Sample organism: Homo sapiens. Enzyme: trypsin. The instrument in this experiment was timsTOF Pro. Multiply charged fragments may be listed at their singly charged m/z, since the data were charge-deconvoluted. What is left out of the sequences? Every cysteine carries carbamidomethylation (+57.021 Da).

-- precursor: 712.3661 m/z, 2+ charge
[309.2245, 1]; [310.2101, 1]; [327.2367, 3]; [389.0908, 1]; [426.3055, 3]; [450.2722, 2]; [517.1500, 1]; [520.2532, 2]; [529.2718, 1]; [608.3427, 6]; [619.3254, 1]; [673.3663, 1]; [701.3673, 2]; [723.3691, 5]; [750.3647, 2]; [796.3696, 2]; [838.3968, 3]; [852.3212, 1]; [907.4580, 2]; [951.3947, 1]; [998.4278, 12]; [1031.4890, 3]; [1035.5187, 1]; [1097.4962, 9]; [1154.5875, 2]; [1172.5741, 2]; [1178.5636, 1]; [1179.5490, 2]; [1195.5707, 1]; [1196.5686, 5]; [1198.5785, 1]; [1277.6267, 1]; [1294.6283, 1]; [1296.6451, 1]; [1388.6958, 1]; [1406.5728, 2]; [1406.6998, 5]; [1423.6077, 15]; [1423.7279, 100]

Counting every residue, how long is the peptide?
A total of 13 residues.

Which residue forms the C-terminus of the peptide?
Residue: lysine (K).

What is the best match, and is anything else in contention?
KVVVCDN(deam)GTGFVK
Assignment confidence: 99%

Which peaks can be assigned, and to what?
b3-NH3 (310.21), b3 (327.24), b4 (426.31), y4 (450.27), y6 (608.34), b6 (701.37), y7 (723.37), y8 (838.40), y9 (998.43), b10 (1031.49), y10 (1097.50), b11 (1178.56), y11-NH3 (1179.55), y11 (1196.57), b12 (1277.63), p (1423.73)